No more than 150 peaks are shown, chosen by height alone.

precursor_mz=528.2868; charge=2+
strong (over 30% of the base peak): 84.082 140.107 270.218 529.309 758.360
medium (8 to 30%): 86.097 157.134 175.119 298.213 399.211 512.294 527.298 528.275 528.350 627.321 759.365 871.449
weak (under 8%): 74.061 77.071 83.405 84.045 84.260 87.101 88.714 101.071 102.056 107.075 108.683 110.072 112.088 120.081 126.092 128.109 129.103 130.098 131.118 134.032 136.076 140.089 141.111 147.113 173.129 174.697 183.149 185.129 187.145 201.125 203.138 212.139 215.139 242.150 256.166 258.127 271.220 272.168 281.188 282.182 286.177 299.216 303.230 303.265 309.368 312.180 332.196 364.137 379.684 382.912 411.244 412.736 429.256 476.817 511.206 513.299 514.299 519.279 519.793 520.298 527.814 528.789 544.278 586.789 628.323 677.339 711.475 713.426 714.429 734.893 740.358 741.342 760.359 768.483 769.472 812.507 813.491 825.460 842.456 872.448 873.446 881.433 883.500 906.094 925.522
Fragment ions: imm(L/I) (86.097), imm(L/I) iso1 (87.101), imm(H) (110.072), imm(R-NH3) (112.088), a1 (157.134), LS-CO internal (173.129), y1 (175.119), LS internal (201.125), a2 (270.218), a2 iso1 (271.220), b2-NH3 (281.188), b2 (298.213), b2 iso1 (299.216), y2 (312.180), y6(2+) (379.684), y3 (399.211), b3-H2O (411.244), b3 (429.256), y4 (512.294), y4 iso1 (513.299), y4 iso2 (514.299), parent-H2O(2+) (519.279), b4 (544.278), y5 (627.321), y5 iso1 (628.323), y6-H2O (740.358), y6-NH3 (741.342), y6 (758.360), y6 iso1 (759.365), y7 (871.449), y7 iso1 (872.448), y7 iso2 (873.446)
Proposed sequence: K(prop)LMDLSHR
Conf.: 0.90
Also possible: none
Explained intensity: 49%
Backbone bonds with an ion: 7 of 7
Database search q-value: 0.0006
Source protein: Nucleoporin p54 (NUP54, Q7Z3B4)
Neutral mass: 1054.559 Da

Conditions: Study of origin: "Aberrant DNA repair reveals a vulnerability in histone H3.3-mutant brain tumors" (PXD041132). In terms of species, the sample is from Homo sapiens. Sample conditions: strain: U2OS; material: cells (histone gel bands from total extract). For digestion, trypsin was used. MS2 spectra: HCD, acquired on Q Exactive HF.